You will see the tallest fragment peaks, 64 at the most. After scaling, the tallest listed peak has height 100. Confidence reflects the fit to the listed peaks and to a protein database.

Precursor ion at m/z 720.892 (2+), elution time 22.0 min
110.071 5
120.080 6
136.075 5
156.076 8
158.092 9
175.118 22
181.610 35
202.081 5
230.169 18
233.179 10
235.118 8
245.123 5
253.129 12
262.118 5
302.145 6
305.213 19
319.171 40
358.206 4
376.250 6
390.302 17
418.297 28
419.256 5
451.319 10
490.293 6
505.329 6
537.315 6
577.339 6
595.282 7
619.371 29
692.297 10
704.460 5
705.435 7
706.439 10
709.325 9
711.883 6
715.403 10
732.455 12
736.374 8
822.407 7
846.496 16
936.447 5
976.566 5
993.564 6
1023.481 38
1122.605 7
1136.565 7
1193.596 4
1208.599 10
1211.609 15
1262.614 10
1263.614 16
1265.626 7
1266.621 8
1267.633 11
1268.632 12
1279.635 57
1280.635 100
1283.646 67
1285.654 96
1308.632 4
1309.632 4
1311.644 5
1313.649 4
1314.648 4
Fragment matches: y3 at 319.171; y9 at 1023.481; b3 at 619.371; b1 at 418.297; y1 at 175.118; cleaved tag at 305.213; a1 at 390.302; b5 at 846.496; b4 at 732.455; y6-17 at 692.297; y6 at 709.325; y1-17 at 158.092; y5 at 595.282; y7 at 822.407; b7 at 1122.605; b6 at 993.564; b2 at 505.329; imm(F) at 120.080; y3-17 at 302.145; precursor-18(2+) at 711.883; y8 at 936.447; y2-17 at 245.123; a4 at 704.460
Peptide call: (tmtpro)-ISNINFEGSR (confident, 99%)
Elemental formula: C56[13C]7H102N16[15N]2O20; Monoisotopic mass: 1439.7693 Da; Explained intensity: 33%; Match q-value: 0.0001; Protein: snRNA-activating protein complex subunit 4 (SNAPC4, Q5SXM2); Location: 266-275; Precursor neutral mass: 1439.769 Da

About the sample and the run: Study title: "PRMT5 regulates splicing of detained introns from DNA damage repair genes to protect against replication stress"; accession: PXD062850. The sample comes from Homo sapiens. Urea lysis, reduction and alkylation, chloroform-methanol precipitation, LysC/trypsin digestion, TMT labelling, basic pH reversed-phase fractionation (96 concatenated to 24, 12 analysed), LC-MS/MS on Orbitrap Eclipse. The enzyme used for digestion was trypsin. Mass spectrometer Orbitrap Eclipse, fragmentation HCD.